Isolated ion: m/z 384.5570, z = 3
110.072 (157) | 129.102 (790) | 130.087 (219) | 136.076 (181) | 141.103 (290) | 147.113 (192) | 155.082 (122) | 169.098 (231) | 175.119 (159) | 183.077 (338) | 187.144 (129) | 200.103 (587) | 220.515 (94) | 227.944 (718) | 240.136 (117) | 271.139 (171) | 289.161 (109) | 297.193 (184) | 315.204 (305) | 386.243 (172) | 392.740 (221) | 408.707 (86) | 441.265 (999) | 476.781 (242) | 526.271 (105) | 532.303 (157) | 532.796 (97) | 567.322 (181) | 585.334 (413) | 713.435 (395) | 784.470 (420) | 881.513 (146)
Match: AQAPAKAQAPAK (very strong)
Elemental formula: C50H86N16O15
Theoretical neutral mass: 1150.6459 Da
Precursor error: +2.9 ppm
Intensity explained: 78%
Observed mass: 1150.649 Da
Fragment ions: 129.10 [y1-H2O]; 130.09 [y1-NH3]; 141.10 [int(AP-CO)]; 147.11 [y1]; 169.10 [int(AP)]; 183.08 [b2-NH3]; 200.10 [b2]; 240.14 [int(APA)]; 271.14 [b3]; 297.19 [y3-H2O]; 315.20 [y3]; 386.24 [y4]; 392.74 [y8^2]; 441.27 [y9^2]; 476.78 [y10^2]; 532.30 [y11-NH3^2]; 567.32 [b6]; 585.33 [y6]; 713.44 [y7]; 784.47 [y8]; 881.51 [y9]

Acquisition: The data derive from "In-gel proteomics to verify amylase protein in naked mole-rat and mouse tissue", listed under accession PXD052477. The study's record names Mus musculus and Heterocephalus glaber. Sample conditions: extract: in-gel tryptic digest. The peptides come from proteins digested with trypsin. Tandem mass spectra were obtained on Orbitrap Exploris 480 by means of HCD fragmentation.